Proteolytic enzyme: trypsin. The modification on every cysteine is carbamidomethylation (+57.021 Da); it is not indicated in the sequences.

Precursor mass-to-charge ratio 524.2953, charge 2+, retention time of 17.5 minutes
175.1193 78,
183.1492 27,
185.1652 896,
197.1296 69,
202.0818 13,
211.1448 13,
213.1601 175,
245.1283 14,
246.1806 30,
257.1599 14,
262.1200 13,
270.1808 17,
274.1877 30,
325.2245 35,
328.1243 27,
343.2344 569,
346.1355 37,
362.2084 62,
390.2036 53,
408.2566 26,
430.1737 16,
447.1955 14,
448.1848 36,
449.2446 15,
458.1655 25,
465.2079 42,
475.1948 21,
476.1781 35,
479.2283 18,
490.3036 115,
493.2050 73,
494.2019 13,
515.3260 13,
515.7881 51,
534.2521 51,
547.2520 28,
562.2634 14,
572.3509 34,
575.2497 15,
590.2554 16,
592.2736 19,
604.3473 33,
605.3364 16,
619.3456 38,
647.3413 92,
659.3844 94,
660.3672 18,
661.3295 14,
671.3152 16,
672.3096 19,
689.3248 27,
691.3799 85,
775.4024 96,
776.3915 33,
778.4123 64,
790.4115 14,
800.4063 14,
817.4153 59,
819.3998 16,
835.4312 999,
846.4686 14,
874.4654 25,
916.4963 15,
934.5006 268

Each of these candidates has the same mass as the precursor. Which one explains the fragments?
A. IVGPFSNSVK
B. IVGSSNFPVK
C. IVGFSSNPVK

B, sequence IVGSSNFPVK. Match counts for b and y ions: 6 for A, 10 for B and 7 for C.

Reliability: 0.99
Matched peaks:
mz,ion
185.1652,a2
197.1296,int(PV)
202.0818,int(SN)
213.1601,b2
245.1283,int(FP)
246.1806,y2
262.1200,int(NF)
270.1808,b3
325.2245,y3-H2O
343.2344,y3
346.1355,int(GSSN)
490.3036,y4
515.7881,p-NH3^2
604.3473,y5
691.3799,y6
778.4123,y7
817.4153,y8-H2O
835.4312,y8
916.4963,y9-H2O
934.5006,y9